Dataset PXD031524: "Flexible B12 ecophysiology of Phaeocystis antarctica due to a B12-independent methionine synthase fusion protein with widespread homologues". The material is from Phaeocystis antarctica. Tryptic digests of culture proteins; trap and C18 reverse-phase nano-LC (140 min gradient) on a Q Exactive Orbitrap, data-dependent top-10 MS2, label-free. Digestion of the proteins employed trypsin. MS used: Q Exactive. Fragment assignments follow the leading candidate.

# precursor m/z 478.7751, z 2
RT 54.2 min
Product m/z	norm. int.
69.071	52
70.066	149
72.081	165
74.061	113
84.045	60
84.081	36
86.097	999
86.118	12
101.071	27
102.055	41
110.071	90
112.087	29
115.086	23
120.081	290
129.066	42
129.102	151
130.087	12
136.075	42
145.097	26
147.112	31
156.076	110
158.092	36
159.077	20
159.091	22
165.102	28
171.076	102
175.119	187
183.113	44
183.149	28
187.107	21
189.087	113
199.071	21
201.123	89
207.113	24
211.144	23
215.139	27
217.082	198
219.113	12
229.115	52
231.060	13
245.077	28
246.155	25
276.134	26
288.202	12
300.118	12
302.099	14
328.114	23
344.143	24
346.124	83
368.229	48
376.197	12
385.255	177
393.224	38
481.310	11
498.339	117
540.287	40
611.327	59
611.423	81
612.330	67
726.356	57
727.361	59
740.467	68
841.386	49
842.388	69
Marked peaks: y1 175.119, y2 288.202, y3 385.255, y4 498.339, y5 611.423, y6 740.467, b2 217.082, b3 346.124, y1-NH3 158.092, y3-NH3 368.229, y4-NH3 481.310, b2-H2O 199.071, b3-H2O 328.114, a1 74.061, a2 189.087, LP-CO internal 183.149, LP internal 211.144, DE internal 245.077, imm. P 70.066, imm. E-H2O 84.045, imm. L/I 86.097, imm. E 102.055, imm. R-NH3 112.087
Ranked matches:
#1 TDELLPLR: 99%
Formula: C42H73N11O14
Calculated mass: 955.5338 Da
Precursor error: +1.9 ppm
Bond coverage: 6 of 7
Residues whose order the peaks leave open: T1-D2